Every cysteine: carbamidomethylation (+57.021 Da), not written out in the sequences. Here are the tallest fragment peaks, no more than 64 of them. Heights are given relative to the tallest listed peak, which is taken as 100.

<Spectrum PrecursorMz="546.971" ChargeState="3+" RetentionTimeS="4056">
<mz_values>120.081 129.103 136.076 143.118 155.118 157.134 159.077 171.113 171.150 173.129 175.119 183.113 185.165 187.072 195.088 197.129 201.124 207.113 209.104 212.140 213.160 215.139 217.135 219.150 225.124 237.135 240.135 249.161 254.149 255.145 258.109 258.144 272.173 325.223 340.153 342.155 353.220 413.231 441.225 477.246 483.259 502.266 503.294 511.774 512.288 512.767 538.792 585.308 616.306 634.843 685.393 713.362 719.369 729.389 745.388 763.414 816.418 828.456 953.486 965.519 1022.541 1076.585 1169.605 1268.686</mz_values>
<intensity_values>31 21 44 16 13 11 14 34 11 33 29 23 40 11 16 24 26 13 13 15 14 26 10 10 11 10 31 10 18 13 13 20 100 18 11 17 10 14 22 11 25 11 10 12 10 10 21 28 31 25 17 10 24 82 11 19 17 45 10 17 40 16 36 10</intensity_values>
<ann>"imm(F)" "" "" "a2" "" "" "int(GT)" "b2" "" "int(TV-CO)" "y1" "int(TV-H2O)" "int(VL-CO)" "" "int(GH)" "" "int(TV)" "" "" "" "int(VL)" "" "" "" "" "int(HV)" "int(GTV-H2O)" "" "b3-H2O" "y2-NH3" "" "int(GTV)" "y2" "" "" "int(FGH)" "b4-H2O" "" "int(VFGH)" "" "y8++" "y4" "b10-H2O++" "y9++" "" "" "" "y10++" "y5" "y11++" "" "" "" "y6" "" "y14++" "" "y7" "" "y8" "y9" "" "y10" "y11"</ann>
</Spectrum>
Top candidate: IGTVVFGHVLNTEPR - very high, 98%
Modifications: none
Formula: C74H119N21O21
Calculated mass: 1637.8889 Da
Intensity explained: 67%
Order not shown by the fragments: T3-V4, T12-E13

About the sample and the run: The material is from Paracoccus denitrificans PD1222. The peptides come from proteins digested with trypsin. The instrument used was Q Exactive.